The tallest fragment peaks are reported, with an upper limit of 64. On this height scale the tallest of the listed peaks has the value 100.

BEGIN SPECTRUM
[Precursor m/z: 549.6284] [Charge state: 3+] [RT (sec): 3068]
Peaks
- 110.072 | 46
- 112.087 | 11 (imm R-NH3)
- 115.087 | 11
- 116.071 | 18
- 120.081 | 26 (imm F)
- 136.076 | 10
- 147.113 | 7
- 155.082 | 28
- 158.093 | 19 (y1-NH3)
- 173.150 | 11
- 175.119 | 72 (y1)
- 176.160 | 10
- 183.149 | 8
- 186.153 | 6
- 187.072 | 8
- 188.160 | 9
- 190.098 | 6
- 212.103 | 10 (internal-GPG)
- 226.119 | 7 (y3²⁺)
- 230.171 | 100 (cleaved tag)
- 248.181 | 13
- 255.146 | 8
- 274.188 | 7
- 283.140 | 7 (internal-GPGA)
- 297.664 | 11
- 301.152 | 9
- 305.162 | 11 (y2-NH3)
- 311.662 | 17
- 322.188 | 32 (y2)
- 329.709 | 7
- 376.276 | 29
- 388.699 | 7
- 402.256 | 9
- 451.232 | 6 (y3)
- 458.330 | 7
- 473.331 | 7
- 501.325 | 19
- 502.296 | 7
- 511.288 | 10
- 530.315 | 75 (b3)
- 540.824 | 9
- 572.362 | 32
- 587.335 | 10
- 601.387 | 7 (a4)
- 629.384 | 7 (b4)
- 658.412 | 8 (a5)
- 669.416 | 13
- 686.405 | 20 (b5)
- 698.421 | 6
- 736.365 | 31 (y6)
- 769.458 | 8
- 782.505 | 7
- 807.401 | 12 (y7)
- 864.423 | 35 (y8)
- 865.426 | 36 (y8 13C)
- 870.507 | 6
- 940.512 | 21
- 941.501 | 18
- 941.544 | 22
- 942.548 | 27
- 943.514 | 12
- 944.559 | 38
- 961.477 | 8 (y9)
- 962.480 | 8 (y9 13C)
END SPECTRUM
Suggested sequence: K(tmt)GDVGPGAGEVEFR
Match confidence: 0.55
Could also be: (tmt)-KGDVGPGAGEVEFR (prob. 0.40)
The doubt is over which residue is modified.

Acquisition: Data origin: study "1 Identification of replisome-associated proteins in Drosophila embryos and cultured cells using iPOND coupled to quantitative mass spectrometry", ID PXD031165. Sample: Drosophila melanogaster. Experimental condition: extract: iPOND streptavidin pull-down of EdU-labelled nascent chromatin; multiplexed conditions: EdU pulse and thymidine chase replicates. Protease used: trypsin. Dissociation method: HCD.